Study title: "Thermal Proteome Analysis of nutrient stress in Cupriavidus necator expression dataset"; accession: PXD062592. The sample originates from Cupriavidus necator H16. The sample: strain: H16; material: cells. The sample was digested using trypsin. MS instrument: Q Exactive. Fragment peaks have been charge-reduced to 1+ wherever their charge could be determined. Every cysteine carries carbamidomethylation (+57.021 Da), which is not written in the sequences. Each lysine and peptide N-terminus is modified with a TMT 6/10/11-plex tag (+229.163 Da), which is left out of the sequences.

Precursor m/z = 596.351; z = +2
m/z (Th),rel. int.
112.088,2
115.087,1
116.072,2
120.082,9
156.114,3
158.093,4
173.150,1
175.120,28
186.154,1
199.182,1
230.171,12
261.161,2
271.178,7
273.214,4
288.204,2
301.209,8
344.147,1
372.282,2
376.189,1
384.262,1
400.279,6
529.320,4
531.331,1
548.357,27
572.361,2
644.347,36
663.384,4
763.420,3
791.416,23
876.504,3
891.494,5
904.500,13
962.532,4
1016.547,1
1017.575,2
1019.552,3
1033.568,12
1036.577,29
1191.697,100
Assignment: AVEDFLIR
Match confidence: 99%
Could also be: -
PTMs: only the fixed ones; Monoisotopic mass: 1190.6862 Da; Intensity explained: 83%; Bond coverage: 7 of 7; Species: Cupriavidus necator; Precursor neutral mass: 1190.687 Da
Assignments: 1191.70 is parent; 644.35 is b4; 175.12 is y1; 548.36 is y4; 791.42 is b5; 904.50 is b6; 230.17 is intact tag; 120.08 is immonium F; 301.21 is b1; 271.18 is y2-NH3; 400.28 is b2; 891.49 is y7; 273.21 is a1; 158.09 is y1-NH3; 663.38 is y5; 529.32 is b3; 876.50 is a6; 763.42 is a5; 288.20 is y2; 261.16 is FL internal; 112.09 is immonium R-NH3; 372.28 is a2; 344.15 is VED internal; 384.26 is y3-NH3; 531.33 is y4-NH3; 376.19 is DFL internal